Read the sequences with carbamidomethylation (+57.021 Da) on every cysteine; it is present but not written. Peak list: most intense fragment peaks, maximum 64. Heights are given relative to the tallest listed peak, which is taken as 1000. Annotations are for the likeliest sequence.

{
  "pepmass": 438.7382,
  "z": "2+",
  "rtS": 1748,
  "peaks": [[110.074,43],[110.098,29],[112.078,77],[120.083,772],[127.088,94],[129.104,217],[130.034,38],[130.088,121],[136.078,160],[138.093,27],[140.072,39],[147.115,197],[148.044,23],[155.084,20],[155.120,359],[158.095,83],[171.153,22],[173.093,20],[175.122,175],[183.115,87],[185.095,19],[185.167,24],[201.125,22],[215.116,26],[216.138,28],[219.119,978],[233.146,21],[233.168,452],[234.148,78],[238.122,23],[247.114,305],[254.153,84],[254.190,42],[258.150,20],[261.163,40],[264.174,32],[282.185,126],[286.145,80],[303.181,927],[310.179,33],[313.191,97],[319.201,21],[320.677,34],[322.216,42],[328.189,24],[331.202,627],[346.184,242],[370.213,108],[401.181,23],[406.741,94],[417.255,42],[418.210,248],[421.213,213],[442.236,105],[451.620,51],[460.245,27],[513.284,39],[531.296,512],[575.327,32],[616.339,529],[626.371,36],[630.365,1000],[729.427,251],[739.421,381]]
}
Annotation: y1+ +R at 175.12 | y3+ +AG at 303.18 | y4+ +D at 418.21 | y5+ +L at 531.30 | y6+ +V at 630.37 | b2+ +M[+15.9949]V at 247.11 | b3+ +V at 346.18 | y1-NH3+ at 158.10 | y2-NH3+ at 215.12 | y4-NH3+ at 401.18 | y5-H2O+ at 513.28 | b2-CH4SO+ at 183.12 | b3-CH4SO+ at 282.19 | a2+ at 219.12 | p-CH4SO++ at 406.74 | internal-VLD at 328.19
Possible peptides:
1) M[+15.9949]VVLDAGR, probability 99%
Molecular formula: C36H65N11O12S; Explained intensity: 46%; Cleavages seen: 5 of 7; Protein: Protein maelstrom homolog (MAEL, Q96JY0); Residues: 338-345; Taxon: Homo sapiens; Precursor neutral mass: 875.462 Da

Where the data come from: Biological source: Homo sapiens. Digestion: trypsin. Tandem mass spectra were obtained by HCD.